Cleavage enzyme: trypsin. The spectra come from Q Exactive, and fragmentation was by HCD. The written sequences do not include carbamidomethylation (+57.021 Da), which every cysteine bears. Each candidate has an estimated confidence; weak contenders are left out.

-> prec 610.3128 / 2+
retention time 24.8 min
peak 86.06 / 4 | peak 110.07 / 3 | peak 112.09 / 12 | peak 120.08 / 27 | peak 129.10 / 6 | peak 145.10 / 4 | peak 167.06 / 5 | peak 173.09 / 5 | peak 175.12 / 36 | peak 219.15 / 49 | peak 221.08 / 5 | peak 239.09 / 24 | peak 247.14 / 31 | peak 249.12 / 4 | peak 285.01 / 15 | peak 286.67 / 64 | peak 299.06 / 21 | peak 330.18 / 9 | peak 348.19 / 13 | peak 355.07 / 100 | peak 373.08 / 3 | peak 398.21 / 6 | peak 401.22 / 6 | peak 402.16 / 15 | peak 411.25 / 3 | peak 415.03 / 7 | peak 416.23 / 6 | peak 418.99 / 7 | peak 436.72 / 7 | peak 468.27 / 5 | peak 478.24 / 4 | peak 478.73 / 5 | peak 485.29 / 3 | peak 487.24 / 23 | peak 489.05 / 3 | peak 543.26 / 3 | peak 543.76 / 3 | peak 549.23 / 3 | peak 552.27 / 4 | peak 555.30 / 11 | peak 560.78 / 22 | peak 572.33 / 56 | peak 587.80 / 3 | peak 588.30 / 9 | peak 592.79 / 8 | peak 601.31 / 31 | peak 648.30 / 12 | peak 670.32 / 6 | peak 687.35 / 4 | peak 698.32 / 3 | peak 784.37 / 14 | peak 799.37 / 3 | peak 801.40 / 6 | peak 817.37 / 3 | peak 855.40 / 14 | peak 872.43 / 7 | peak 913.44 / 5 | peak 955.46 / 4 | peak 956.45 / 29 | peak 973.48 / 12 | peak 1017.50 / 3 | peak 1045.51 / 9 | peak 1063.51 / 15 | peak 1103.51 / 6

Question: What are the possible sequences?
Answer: {"VFTANDSGPRR": "very strong"}

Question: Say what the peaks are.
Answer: 175.12 is y1, 485.29 is y4, 572.33 is y5, 286.67 is y5^2, 687.35 is y6, 801.40 is y7, 872.43 is y8, 436.72 is y8^2, 973.48 is y9, 487.24 is y9^2, 560.78 is y10^2, 247.14 is b2, 348.19 is b3, 648.30 is b6, 1045.51 is b10, 411.25 is y3-NH3, 468.27 is y4-NH3, 555.30 is y5-NH3, 670.32 is y6-NH3, 784.37 is y7-NH3, 855.40 is y8-NH3, 956.45 is y9-NH3, 478.24 is y9-H2O^2, 478.73 is y9-NH3^2, 552.27 is y10-NH3^2, 330.18 is b3-H2O, 401.22 is b4-H2O, 219.15 is a2, 601.31 is precursor-H2O^2, 145.10 is internal-TA-CO, 173.09 is internal-TA, 249.12 is internal-FT, 398.21 is internal-SGPR, 402.16 is internal-TAND, 112.09 is Imm-R-NH3, 120.08 is Imm-F